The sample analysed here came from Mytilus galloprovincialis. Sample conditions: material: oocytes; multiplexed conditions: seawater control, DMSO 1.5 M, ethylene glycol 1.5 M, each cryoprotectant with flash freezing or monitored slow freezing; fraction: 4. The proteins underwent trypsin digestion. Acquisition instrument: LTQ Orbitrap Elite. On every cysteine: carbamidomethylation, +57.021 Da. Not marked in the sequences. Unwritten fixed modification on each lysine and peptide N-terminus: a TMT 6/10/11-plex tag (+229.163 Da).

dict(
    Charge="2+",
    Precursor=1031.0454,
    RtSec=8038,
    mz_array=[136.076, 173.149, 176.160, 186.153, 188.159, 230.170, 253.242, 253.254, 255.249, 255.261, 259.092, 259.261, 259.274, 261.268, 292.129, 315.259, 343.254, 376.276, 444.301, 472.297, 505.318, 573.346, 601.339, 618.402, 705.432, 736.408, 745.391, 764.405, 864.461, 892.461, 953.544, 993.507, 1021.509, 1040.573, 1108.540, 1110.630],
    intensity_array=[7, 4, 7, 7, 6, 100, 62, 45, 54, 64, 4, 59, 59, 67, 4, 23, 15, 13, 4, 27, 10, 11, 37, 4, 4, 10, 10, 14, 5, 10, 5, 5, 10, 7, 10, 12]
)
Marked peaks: {"376.28": "y1", "505.32": "y2", "618.40": "y3", "705.43": "y4", "953.54": "y6", "1040.57": "y7", "343.25": "b1", "472.30": "b2", "601.34": "b3", "764.41": "b4", "892.46": "b5", "1021.51": "b6", "1108.54": "b7", "315.26": "a1", "444.30": "a2", "573.35": "a3", "736.41": "a4", "864.46": "a5", "993.51": "a6", "136.08": "imm(Y)", "230.17": "whole tag"}
Best match: IEEYQESFTSIEK [secure, 99%]
Bonds covered: 11 of 12
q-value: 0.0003
Taxon: Mytilus galloprovincialis
Residues the ladder does not order: F8-T9